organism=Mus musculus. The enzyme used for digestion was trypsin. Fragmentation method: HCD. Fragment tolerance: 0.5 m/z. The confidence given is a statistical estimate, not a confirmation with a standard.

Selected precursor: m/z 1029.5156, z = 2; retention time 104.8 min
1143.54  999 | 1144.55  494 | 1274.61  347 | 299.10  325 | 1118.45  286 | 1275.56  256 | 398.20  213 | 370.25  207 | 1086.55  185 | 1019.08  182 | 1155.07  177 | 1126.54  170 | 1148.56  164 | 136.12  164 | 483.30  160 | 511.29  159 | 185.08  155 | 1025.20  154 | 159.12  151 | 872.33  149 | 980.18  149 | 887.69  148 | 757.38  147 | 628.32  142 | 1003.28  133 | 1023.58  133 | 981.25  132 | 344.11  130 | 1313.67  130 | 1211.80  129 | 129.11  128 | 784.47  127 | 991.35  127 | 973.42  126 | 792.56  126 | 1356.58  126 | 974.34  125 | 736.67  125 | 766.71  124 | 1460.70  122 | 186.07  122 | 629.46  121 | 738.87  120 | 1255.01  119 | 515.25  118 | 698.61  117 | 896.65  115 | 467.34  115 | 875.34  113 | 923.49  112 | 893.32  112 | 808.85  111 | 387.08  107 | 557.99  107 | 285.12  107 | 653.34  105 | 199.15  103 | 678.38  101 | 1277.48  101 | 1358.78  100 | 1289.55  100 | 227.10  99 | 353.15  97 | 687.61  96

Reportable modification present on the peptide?
Nope.

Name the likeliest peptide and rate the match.
1. LANVLSWMGLTDQNGPWR [secure]

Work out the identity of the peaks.
159.12 (W immonium), 185.08 (b2), 299.10 (b3), 344.11 (y2-NH3), 370.25 (a4), 398.20 (b4), 483.30 (a5), 511.29 (b5), 515.25 (y4), 757.38 (y6), 784.47 (b7), 872.33 (y7), 973.42 (y8), 1086.55 (y9), 1126.54 (y10-NH3), 1143.54 (y10), 1144.55 (y10 M+1), 1274.61 (y11), 1275.56 (y11 M+1), 1460.70 (y12)

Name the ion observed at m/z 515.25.
It is y4 at m/z 515.25: the last 4 residues (GPWR), charge 1+.

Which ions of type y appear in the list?
y4, y6, y7, y8, y9, y10, y11 and y12.

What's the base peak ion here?
Ion: y10. m/z: 1143.54. Corresponds to the last 10 residues (GLTDQNGPWR), charge 1+.

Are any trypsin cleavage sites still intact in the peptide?
None were missed.